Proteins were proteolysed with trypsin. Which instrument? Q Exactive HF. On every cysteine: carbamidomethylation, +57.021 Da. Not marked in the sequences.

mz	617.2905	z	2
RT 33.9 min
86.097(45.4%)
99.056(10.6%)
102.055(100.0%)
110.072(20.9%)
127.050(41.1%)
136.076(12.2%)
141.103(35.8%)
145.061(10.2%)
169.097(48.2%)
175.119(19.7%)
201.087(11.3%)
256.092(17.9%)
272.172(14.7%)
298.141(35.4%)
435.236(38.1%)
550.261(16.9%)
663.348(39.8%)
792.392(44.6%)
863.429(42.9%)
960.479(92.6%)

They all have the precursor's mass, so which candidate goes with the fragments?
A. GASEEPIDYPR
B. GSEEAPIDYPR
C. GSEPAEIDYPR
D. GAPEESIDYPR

Answer: C (GSEPAEIDYPR).

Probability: 99%
Interpreted peaks: 86.097 -> immonium L/I, 102.055 -> immonium E, 127.050 -> b2-H2O, 136.076 -> immonium Y, 141.103 -> internal PA-CO, 145.061 -> b2, 169.097 -> internal PA, 175.119 -> y1, 201.087 -> internal AE, 256.092 -> b3-H2O, 272.172 -> y2, 298.141 -> internal EPA, 435.236 -> y3, 550.261 -> y4, 663.348 -> y5, 792.392 -> y6, 863.429 -> y7, 960.479 -> y8